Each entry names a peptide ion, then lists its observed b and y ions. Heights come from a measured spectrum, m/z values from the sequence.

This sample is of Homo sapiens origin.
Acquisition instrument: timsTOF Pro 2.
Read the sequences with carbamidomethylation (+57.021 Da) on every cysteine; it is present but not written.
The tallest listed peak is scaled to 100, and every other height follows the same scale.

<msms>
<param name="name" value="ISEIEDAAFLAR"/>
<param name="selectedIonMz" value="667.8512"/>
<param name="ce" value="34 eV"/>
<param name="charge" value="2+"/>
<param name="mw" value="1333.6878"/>
<mz_values>246.156 330.166 359.240 443.250 506.309 572.293 577.346 648.383 763.410 829.394 892.452 1005.536 1134.579 1221.611</mz_values>
<intensity_values>13.2 20.1 34.5 14.4 39.6 13.2 100.0 63.8 52.9 6.3 51.7 31.0 49.4 36.8</intensity_values>
<label>"y2" "b3" "y3" "b4" "y4" "b5" "y5" "y6" "y7" "b8" "y8" "y9" "y10" "y11"</label>
</msms>

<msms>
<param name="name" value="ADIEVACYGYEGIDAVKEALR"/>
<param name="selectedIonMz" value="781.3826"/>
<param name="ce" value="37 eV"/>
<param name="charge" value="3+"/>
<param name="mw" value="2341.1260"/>
<mz_values>300.155 429.198 451.259 528.266 600.833 682.364 710.875 872.422 901.510 907.941 957.475 1014.594 1021.996 1071.616 1078.538 1420.743</mz_values>
<intensity_values>82.6 63.8 43.5 39.1 31.9 100.0 33.3 75.3 30.4 36.2 85.5 14.5 29.0 14.5 55.1 20.3</intensity_values>
<label>"b3" "b4" "y8++" "b5" "y11++" "y12++" "y13++" "y15++" "y8" "y16++" "y17++" "y9" "y18++" "y10" "y19++" "y13"</label>
</msms>

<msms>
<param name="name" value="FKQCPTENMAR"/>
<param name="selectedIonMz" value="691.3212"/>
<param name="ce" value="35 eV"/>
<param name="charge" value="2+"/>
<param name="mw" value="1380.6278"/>
<mz_values>276.171 377.197 404.229 491.239 564.260 620.282 721.330 818.383 891.403 978.413 1106.472</mz_values>
<intensity_values>27.9 53.5 16.3 25.6 59.3 12.8 32.6 50.0 29.1 100.0 18.6</intensity_values>
<label>"b2" "y3" "b3" "y4" "b4" "y5" "y6" "y7" "b7" "y8" "y9"</label>
</msms>

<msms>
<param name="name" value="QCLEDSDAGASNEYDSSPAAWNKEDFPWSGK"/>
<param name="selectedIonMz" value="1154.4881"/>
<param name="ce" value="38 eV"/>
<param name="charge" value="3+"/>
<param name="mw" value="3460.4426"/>
<mz_values>574.298 604.291 646.250 697.330 721.367 816.894 1107.492 1208.030 1243.548 1272.059 1307.578 1365.091 1408.607 1530.642 1587.184</mz_values>
<intensity_values>13.2 56.6 34.2 65.8 68.4 52.6 14.5 100.0 15.8 73.7 18.4 36.8 13.2 14.5 54.0</intensity_values>
<label>"y5" "y10++" "b5" "y11++" "y6" "y14++" "y19++" "y21++" "y22++" "y23++" "y24++" "y25++" "y26++" "y28++" "y29++"</label>
</msms>

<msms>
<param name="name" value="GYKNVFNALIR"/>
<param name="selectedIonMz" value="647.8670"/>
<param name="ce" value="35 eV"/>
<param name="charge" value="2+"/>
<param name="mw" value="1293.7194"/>
<mz_values>288.203 349.187 401.287 463.230 562.298 586.367 709.367 733.436 823.410 832.504 946.547 1007.531 1074.642</mz_values>
<intensity_values>50.8 41.0 45.9 72.1 55.8 42.6 100.0 88.5 18.0 50.8 73.8 50.8 19.7</intensity_values>
<label>"y2" "b3" "y3" "b4" "b5" "y5" "b6" "y6" "b7" "y7" "y8" "b9" "y9"</label>
</msms>

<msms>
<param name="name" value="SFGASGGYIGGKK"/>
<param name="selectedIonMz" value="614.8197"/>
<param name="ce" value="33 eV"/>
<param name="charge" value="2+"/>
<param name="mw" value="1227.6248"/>
<mz_values>235.108 275.208 292.129 389.251 502.335 564.241 665.398 722.420 779.441 866.473 937.510 994.532</mz_values>
<intensity_values>39.1 30.4 38.0 60.9 38.0 10.9 31.5 22.8 51.1 100.0 23.9 44.6</intensity_values>
<label>"b2" "y2" "b3" "y4" "y5" "b7" "y6" "y7" "y8" "y9" "y10" "y11"</label>
</msms>

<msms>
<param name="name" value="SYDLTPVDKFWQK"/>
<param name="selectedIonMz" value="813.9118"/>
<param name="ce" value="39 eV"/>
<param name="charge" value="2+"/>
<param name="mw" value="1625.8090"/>
<mz_values>251.103 366.130 461.251 479.214 580.261 736.414 1047.562 1148.610 1352.652</mz_values>
<intensity_values>100.0 43.0 32.0 38.3 16.4 43.0 21.1 7.8 10.2</intensity_values>
<label>"b2" "b3" "y3" "b4" "b5" "y5" "y8" "y9" "b11"</label>
</msms>

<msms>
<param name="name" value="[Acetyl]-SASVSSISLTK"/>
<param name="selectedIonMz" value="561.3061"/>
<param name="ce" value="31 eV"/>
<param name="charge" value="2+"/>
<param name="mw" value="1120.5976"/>
<mz_values>361.245 387.187 448.277 561.361 648.393</mz_values>
<intensity_values>77.6 41.4 91.4 39.6 100.0</intensity_values>
<label>"y3" "b4" "y4" "y5" "y6"</label>
</msms>

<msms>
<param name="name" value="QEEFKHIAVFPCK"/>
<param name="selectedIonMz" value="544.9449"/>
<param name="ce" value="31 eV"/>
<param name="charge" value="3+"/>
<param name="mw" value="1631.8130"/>
<mz_values>307.143 404.196 486.260 551.265 650.333 721.370</mz_values>
<intensity_values>24.0 22.0 20.0 80.0 100.0 44.0</intensity_values>
<label>"y2" "y3" "y8++" "y4" "y5" "y6"</label>
</msms>

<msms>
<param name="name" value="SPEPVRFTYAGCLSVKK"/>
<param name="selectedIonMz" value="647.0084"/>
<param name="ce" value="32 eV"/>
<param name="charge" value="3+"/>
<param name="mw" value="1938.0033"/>
<mz_values>314.135 396.226 457.740 563.800 574.392 734.423 791.444 813.425 813.445 862.482 877.967 914.473 1025.545 1077.536 1148.573 1205.595 1565.742</mz_values>
<intensity_values>98.2 87.5 60.7 21.4 19.6 89.3 39.3 23.2 46.4 100.0 44.7 19.6 19.6 44.7 19.6 39.3 17.9</intensity_values>
<label>"b3" "y7++" "b8++" "y10++" "y5" "y6" "y7" "b7" "y14++" "y8" "y15++" "b8" "y9" "b9" "b10" "b11" "b14"</label>
</msms>

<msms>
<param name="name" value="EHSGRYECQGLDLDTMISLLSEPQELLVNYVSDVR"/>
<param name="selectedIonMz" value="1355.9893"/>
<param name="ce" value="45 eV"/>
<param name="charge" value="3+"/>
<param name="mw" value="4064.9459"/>
<mz_values>476.246 575.315 1064.573 1501.697 1531.812</mz_values>
<intensity_values>22.9 77.1 100.0 20.8 68.8</intensity_values>
<label>"y4" "y5" "y9" "b26++" "y13"</label>
</msms>

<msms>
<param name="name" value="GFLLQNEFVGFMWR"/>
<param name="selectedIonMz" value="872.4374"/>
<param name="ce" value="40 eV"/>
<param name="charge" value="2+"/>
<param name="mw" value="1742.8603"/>
<mz_values>205.097 318.181 361.198 431.265 696.329 1071.508 1185.551 1426.694</mz_values>
<intensity_values>17.5 19.0 74.6 82.5 100.0 34.9 49.2 17.5</intensity_values>
<label>"b2" "b3" "y2" "b4" "y5" "y8" "y9" "y11"</label>
</msms>

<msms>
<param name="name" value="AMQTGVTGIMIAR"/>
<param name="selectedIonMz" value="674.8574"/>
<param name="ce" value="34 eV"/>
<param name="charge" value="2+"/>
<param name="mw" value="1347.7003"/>
<mz_values>331.143 490.281 588.281 603.365 660.386 761.434 917.524 1018.571 1146.630</mz_values>
<intensity_values>58.4 89.2 100.0 72.3 15.4 80.0 16.9 18.5 20.0</intensity_values>
<label>"b3" "y4" "b6" "y5" "y6" "y7" "y9" "y10" "y11"</label>
</msms>

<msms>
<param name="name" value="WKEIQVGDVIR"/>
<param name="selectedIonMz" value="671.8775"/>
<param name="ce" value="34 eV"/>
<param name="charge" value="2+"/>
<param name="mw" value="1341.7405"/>
<mz_values>288.203 315.182 387.271 444.224 557.308 559.320 658.388 685.367 786.447 899.531 956.484 1028.573 1156.668 1168.636</mz_values>
<intensity_values>100.0 26.7 44.4 43.3 13.3 55.6 41.1 58.9 47.8 66.7 34.4 85.5 30.0 22.2</intensity_values>
<label>"y2" "b2" "y3" "b3" "b4" "y5" "y6" "b5" "y7" "y8" "b8" "y9" "y10" "b10"</label>
</msms>